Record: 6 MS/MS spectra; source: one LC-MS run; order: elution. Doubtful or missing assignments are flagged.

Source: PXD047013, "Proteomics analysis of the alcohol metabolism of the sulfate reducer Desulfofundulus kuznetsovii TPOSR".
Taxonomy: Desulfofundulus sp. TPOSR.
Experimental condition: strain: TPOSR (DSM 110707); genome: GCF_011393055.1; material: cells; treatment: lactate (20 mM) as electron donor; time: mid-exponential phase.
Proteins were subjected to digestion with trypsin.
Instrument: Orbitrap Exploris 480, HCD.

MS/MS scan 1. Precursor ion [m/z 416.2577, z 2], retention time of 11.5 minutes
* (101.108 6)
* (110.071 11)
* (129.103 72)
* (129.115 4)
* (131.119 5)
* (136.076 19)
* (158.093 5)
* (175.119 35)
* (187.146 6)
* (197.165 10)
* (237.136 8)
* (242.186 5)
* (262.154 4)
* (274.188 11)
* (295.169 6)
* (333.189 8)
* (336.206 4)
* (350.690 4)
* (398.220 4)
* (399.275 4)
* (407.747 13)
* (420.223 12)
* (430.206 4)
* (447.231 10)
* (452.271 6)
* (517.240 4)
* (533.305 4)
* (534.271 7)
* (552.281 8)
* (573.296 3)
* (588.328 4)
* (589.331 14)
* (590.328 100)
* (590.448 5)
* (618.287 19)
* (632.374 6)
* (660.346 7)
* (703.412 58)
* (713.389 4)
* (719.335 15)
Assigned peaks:
mz,ion
175.12,y1 +R
333.19,y3 +TG
420.22,y4 +S
533.31,y5 +L
590.33,y6 +G
703.41,y7 +L
242.19,b2 +KL
158.09,y1-17
573.30,y6-17
101.11,a1
407.75,precursor-17^2
129.12,R immonium
Top hit: KLGLSTGR
Conf.: 95%
Chemical formula: C35H66N12O11
Calculated monoisotopic mass: 830.4974 Da
Matched intensity: 48%
Bonds covered: 6 of 7
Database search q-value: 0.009
Protein: Anti-sigma factor N-terminus (SAMN02745219_01952, A0A1M6H994)

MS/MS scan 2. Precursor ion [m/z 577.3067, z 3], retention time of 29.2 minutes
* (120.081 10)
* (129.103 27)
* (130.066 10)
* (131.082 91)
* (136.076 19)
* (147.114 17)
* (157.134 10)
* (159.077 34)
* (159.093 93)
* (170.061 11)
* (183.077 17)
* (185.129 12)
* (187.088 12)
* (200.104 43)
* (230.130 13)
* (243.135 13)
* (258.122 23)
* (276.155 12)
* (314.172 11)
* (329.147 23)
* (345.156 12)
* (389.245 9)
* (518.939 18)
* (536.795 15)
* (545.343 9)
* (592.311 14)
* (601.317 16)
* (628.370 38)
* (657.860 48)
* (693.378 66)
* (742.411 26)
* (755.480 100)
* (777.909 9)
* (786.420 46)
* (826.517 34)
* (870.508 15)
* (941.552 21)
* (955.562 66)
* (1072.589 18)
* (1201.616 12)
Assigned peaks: none made
Top hit: none found

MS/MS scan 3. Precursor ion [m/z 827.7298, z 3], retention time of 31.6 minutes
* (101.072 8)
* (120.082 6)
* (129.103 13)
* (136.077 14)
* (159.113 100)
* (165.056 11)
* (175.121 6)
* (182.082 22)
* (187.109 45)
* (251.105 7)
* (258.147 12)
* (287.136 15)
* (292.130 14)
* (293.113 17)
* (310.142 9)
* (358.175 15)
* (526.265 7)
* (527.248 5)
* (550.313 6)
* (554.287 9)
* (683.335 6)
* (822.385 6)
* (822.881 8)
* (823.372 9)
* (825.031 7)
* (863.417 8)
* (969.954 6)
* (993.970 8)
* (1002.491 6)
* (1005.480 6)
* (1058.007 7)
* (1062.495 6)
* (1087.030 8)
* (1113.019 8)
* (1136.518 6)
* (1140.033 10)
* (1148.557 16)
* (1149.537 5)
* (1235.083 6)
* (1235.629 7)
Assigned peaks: none made
Top hit: no reliable match

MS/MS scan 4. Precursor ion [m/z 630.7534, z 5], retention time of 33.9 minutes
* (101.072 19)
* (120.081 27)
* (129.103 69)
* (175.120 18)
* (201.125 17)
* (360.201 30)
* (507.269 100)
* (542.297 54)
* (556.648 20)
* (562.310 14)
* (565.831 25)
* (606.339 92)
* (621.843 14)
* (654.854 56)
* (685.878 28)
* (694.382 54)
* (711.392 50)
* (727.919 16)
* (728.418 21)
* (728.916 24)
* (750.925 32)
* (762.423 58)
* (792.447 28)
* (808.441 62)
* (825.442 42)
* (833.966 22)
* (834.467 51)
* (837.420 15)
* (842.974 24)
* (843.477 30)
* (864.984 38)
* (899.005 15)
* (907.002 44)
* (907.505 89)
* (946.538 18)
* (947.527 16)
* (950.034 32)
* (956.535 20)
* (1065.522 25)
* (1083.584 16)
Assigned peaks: none made
Top hit: no confident match

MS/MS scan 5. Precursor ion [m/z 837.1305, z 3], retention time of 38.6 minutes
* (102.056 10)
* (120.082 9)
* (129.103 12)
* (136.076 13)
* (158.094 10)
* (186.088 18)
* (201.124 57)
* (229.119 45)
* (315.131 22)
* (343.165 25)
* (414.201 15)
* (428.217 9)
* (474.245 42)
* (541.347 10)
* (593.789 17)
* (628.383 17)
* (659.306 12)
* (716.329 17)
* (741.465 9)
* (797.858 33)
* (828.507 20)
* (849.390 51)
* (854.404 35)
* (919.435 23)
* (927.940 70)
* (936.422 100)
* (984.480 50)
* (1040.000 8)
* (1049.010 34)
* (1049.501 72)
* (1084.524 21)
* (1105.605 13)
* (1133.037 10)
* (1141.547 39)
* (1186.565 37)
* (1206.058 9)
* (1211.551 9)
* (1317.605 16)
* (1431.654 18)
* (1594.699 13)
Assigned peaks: none made
Top hit: no reliable match
Seems to contain ions of: VENAELFLYNMHISPYDQGNR, 3+, precursor 837.40. Ions: b2 229.12, b4 414.20, y4 474.25, y7 849.39, y8 936.42, y9 1049.50, y10 1186.57, y11 1317.61, y13 1594.70

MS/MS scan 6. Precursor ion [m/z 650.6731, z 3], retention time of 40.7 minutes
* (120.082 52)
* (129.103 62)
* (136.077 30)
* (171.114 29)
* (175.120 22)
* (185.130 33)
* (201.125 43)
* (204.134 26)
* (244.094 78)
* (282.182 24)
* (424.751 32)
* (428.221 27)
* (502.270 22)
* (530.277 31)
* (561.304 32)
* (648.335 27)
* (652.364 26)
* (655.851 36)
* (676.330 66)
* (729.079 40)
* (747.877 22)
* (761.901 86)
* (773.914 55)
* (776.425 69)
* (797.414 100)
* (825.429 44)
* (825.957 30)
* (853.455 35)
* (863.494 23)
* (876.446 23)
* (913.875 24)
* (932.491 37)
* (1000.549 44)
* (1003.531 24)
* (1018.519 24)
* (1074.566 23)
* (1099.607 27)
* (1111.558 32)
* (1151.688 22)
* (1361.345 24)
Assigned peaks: none made
Top hit: no confident match